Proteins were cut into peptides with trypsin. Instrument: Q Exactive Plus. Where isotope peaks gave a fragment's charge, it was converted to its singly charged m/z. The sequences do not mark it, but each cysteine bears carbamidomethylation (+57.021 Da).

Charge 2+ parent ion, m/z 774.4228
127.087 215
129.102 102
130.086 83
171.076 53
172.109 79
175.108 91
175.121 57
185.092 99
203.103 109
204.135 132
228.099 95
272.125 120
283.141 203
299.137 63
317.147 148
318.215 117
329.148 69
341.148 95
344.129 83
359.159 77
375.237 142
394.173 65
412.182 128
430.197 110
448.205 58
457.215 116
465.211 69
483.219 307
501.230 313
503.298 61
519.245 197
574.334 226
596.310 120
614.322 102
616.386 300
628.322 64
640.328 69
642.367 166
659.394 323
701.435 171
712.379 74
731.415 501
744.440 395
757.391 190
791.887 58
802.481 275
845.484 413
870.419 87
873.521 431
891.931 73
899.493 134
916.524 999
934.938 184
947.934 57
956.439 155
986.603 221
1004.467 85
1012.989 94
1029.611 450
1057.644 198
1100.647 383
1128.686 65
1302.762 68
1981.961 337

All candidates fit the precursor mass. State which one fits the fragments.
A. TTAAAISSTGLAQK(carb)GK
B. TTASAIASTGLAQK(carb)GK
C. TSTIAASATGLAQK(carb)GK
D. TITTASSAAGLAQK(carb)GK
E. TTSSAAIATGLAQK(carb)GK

Candidate E, TTSSAAIATGLAQK(carb)GK.

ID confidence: good, 90%
Fragment annotation:
  204.14 y(2)
  375.24 y(3)
  503.30 y(4)
  574.33 y(5)
  744.44 y(7)
  845.48 y(8)
  916.52 y(9)
  1029.61 y(10)
  1100.65 y(11)
  203.10 b(2)
  448.21 b(5)
  519.25 b(6)
  129.10 y(1)-H2O
  130.09 y(1)-NH3
  899.49 y(9)-NH3
  185.09 b(2)-H2O
  272.13 b(3)-H2O
  359.16 b(4)-H2O
  430.20 b(5)-H2O
  501.23 b(6)-H2O
  614.32 b(7)-H2O
  175.11 a(2)
  317.15 internal SSAA